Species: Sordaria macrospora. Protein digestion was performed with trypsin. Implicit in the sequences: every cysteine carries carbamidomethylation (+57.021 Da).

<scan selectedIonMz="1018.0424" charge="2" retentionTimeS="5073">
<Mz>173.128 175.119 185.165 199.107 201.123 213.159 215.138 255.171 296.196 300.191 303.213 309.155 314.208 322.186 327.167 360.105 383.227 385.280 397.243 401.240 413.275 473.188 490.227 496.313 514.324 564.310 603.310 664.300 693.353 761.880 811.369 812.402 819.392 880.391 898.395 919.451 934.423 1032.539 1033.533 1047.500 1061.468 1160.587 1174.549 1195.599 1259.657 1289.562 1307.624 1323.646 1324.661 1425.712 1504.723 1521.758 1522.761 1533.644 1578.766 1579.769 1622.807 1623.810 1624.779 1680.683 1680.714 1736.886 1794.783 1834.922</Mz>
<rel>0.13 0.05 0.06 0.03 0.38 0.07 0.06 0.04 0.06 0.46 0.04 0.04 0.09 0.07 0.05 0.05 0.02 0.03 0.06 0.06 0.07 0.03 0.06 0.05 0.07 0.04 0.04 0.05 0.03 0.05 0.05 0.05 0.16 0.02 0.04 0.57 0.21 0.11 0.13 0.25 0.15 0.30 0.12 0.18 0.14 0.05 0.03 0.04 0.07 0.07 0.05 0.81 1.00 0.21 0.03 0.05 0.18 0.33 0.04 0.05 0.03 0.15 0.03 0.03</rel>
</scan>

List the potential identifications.
TVVITPTQYLPEELEFR
Confidence: 0.99

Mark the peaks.
173.128 -> a2 | 175.119 -> y1 | 185.165 -> int VI-CO | 199.107 -> int TP | 201.123 -> b2 | 213.159 -> int VI | 215.138 -> int IT | 296.196 -> int VIT-H2O | 300.191 -> b3 | 309.155 -> int PTQ-H2O | 314.208 -> int VIT | 322.186 -> y2 | 327.167 -> int PTQ | 385.280 -> a4 | 413.275 -> b4 | 490.227 -> int PTQY | 496.313 -> b5-H2O | 514.324 -> b5 | 564.310 -> y4 | 603.310 -> int PTQYL | 693.353 -> y5 | 919.451 -> y7 | 1032.539 -> y8 | 1195.599 -> y9 | 1323.646 -> y10 | 1504.723 -> y12-NH3 | 1521.758 -> y12 | 1522.761 -> y12 M+1 | 1622.807 -> y13 | 1623.810 -> y13 M+1
Likely interfering peptide: RTDYQFSYIDEDFLVLIDSNGEEKR, charge 3, m/z 1018.16; its peaks: 303.213 -> y2 | 664.300 -> b5 | 811.369 -> b6 | 819.392 -> y7 | 934.423 -> y8 | 1047.500 -> y9 | 1061.468 -> b8 | 1160.587 -> y10 | 1174.549 -> b9 | 1259.657 -> y11 | 1533.644 -> b12 | 1680.714 -> b13